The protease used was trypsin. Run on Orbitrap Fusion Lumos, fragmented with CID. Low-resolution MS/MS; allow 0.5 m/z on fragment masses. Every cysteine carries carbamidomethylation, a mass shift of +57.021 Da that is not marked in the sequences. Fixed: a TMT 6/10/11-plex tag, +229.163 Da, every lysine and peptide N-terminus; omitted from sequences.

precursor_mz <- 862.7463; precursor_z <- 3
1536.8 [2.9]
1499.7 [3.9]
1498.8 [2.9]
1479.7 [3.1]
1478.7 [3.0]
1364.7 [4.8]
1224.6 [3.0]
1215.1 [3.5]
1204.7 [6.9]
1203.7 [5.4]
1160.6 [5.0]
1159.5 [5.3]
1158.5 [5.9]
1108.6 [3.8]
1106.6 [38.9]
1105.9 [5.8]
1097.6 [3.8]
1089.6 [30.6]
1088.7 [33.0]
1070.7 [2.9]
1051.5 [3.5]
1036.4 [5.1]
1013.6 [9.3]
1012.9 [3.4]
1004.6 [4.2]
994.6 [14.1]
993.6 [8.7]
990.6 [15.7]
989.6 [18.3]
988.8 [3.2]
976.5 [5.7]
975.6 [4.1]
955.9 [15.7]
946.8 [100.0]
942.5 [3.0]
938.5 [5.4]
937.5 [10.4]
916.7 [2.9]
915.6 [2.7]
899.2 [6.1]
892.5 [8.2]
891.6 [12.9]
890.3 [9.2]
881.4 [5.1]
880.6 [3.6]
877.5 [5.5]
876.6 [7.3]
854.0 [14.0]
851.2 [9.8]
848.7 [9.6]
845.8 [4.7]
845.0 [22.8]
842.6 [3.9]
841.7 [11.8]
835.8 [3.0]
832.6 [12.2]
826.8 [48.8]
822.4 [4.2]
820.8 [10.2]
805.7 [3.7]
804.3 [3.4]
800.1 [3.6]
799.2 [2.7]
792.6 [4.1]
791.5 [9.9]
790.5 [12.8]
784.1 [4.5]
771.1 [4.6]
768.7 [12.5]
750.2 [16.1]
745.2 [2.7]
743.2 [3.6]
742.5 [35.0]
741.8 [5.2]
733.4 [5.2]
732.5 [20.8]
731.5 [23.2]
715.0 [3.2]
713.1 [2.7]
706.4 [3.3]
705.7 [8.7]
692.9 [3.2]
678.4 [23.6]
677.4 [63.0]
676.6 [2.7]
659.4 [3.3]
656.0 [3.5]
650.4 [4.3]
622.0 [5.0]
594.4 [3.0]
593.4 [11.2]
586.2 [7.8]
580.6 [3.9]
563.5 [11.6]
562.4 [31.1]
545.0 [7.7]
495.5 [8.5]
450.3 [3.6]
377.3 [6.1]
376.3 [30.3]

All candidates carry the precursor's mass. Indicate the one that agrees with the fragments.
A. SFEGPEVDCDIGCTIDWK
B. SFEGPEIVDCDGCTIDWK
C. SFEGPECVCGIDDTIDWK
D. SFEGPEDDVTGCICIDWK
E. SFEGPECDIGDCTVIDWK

SFEGPEIVDCDGCTIDWK, candidate B. Matching the b and y ions to the spectrum gives 12 for A, 17 for B, 9 for C, 8 for D and 10 for E.

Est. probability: 0.99
Fragment assignments:
- y1+, 376.3
- y2+, 562.4
- y3+, 677.4
- y4+, 790.5
- y5+, 891.6
- y6+, 1051.5
- y7+, 1108.6
- y10+, 1498.8
- y10++, 750.2
- b4+, 650.4
- b6+, 876.6
- b7+, 989.6
- b7++, 495.5
- b8+, 1088.7
- b9+, 1203.7
- b11+, 1478.7
- b12++, 768.7
- b13++, 848.7
- b15++, 955.9
- y3-H2O+, 659.4
- b8-H2O+, 1070.7
- b3+ or b9-H2O++, 593.4
- y1+ iso1, 377.3
- y2+ iso1, 563.5
- y3+ iso1, 678.4
- y5+ iso1, 892.5
- b11+ iso1, 1479.7